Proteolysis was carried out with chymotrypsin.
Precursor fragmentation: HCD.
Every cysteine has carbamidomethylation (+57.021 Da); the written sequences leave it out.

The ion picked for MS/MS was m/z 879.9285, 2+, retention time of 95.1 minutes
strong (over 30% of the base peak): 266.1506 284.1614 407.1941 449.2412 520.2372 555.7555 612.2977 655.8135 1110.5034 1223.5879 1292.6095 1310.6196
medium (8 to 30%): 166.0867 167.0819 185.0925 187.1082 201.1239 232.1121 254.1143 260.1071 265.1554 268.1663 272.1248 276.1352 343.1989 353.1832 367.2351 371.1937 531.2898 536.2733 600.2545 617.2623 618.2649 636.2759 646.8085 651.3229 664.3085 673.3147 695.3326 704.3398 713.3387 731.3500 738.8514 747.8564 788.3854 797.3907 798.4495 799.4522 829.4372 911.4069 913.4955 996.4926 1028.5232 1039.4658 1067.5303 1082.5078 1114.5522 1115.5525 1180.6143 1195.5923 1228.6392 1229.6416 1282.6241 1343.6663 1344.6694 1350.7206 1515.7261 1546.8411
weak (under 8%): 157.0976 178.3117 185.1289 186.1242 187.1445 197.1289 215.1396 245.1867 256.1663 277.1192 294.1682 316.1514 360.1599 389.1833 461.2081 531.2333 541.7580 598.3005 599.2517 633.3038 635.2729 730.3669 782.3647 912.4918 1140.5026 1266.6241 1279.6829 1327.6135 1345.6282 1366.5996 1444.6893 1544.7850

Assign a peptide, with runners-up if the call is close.
- HRLEDMEQALSPSVF, confident, 98%

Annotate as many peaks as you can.
- 166.0867: y1
- 265.1554: y2
- 449.2412: y4
- 536.2733: y5
- 294.1682: b2
- 651.3229: b5
- 782.3647: b6
- 911.4069: b7
- 1039.4658: b8
- 520.2372: b8++
- 1110.5034: b9
- 555.7555: b9++
- 1223.5879: b10
- 612.2977: b10++
- 1310.6196: b11
- 655.8135: b11++
- 704.3398: b12++
- 747.8564: b13++
- 797.3907: b14++
- 1292.6095: b11-H2O
- 646.8085: b11-H2O++
- 695.3326: b12-H2O++
- 738.8514: b13-H2O++
- 788.3854: b14-H2O++
- 1082.5078: a9
- 1195.5923: a10
- 1282.6241: a11
- 157.0976: int(SP-CO)
- 167.0819: int(SP-H2O)
- 185.0925: int(SP)
- 185.1289: int(AL)
- 187.1082: int(SV)
- 201.1239: int(LS)
- 254.1143: int(SPS-H2O)
- 266.1506: int(PSV-H2O)
- 272.1248: int(SPS)
- 284.1614: int(PSV)
- 371.1937: int(SPSV)

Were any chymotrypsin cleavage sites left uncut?
Total missed: 2 (after L3 and L10).